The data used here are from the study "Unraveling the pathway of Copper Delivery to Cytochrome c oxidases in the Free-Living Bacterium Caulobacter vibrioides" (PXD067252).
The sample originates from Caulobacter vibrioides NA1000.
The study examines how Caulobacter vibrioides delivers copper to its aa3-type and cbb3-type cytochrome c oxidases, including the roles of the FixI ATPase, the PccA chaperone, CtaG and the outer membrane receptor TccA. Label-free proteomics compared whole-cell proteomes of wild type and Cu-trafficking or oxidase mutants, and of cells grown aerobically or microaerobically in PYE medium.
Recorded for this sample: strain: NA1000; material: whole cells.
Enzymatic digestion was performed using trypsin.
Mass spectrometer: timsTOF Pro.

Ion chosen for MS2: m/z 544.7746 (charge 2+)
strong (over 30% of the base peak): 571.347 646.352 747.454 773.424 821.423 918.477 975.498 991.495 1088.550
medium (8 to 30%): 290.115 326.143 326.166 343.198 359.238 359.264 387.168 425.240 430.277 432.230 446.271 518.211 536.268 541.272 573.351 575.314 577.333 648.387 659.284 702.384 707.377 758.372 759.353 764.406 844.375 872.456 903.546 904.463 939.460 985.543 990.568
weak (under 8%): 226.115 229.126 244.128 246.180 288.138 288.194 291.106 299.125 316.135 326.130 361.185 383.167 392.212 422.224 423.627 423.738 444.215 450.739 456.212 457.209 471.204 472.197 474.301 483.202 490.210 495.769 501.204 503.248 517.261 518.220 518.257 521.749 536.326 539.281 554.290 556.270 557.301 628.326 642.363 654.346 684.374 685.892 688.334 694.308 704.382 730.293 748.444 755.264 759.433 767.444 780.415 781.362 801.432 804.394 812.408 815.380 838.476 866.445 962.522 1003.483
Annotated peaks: y2 at 246.180 | y3 at 359.264 | y4 at 474.301 | y5 at 571.347 | y6 at 702.384 | y7 at 773.424 | y8 at 904.463 | y9 at 991.495 | b3 at 316.135 | b4 at 387.168 | b5 at 518.211 | b7 at 730.293 | y6-H2O at 684.374 | y8-NH3 2+ at 444.215 | a3 at 288.138 | prec-NH3 2+ at 536.268 | prec at 1088.550 | internal SMA at 290.115 | internal PDLV at 425.240 | internal MPDL at 457.209
Possible identities: {"PSMAMPDLVK": "firm, 99%"}
Calculated mass: 1087.5406 Da
Precursor mass error: -5.5 ppm
Bonds covered: 8 of 9
Source protein: UDP-N-acetylglucosamine 4,6-dehydratase (CCNA_00233, A0A0H3C4S3)
Residues: 245-254
Protein's organism: Caulobacter vibrioides
Observed mass: 1087.535 Da
Cleavage: one end was not made by the enzyme
Order not shown by the fragments: V9-K10